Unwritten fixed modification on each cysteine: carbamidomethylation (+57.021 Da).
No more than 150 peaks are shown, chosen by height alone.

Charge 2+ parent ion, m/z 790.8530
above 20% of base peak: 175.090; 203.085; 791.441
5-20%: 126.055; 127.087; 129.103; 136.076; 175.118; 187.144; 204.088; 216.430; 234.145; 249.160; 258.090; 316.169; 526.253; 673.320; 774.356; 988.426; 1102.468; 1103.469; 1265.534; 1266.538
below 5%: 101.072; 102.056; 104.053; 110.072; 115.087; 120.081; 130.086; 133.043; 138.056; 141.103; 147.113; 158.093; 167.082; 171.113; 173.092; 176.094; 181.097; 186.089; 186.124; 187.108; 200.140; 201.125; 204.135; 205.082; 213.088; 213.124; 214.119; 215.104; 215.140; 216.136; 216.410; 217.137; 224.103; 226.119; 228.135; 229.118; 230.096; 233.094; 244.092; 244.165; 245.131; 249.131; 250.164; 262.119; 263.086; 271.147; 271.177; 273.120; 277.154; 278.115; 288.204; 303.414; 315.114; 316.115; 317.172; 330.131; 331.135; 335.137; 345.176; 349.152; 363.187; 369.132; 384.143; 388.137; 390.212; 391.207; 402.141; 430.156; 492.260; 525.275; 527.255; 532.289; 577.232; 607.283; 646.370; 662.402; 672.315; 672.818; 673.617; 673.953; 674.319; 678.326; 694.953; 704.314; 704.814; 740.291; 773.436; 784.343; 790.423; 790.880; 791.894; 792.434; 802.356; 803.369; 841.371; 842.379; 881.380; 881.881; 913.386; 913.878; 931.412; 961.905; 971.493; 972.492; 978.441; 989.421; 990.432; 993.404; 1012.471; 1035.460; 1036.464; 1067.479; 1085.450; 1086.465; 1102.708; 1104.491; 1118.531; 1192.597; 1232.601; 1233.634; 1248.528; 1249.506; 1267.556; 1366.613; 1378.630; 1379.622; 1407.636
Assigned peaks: b2 (203.085); a2 (175.090); imm Y (136.076); y9 (1102.468); y8 (988.426); y10 (1265.534); y2 (234.145); internal-IY-CO (249.160); b3 (316.169); y4 (526.253); y9 isotope (1103.469); y10 isotope (1266.538); b2 isotope (204.088); y5 (673.320); y1-H2O (129.103); y1 (147.113); y8 isotope (989.421); imm F (120.081); internal-MI-CO (217.137); y3 (363.187); y6 (802.356); y3-H2O (345.176); y1-NH3 (130.086); internal-IY (277.154); internal-YN (278.115); y11 (1378.630); imm M (104.053); y5 isotope (674.319); y9-NH3 (1085.450); y2-H2O (216.136); a2 isotope (176.094); internal-MI (245.131); internal-IY-CO isotope (250.164); imm E (102.056); internal-GEE (316.115); y11 isotope (1379.622); y7 (931.412); y4 isotope (527.255); internal-NGEE (430.156); b3 isotope (317.172); internal-YNG (335.137); y8 2nd isotope (990.432)
Interpretation: AMIYNGEEFYT[Formyl]SK, strong
Modifications: formylation on T11
Elemental formula: C71H101N15O24S
Monoisotopic mass: 1579.6865 Da
Cleavages seen: 11 of 12
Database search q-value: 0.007
Observed mass: 1579.691 Da
Order not shown by the fragments: A1-M2

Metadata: The proteins had been digested by trypsin. Precursor fragmentation: HCD.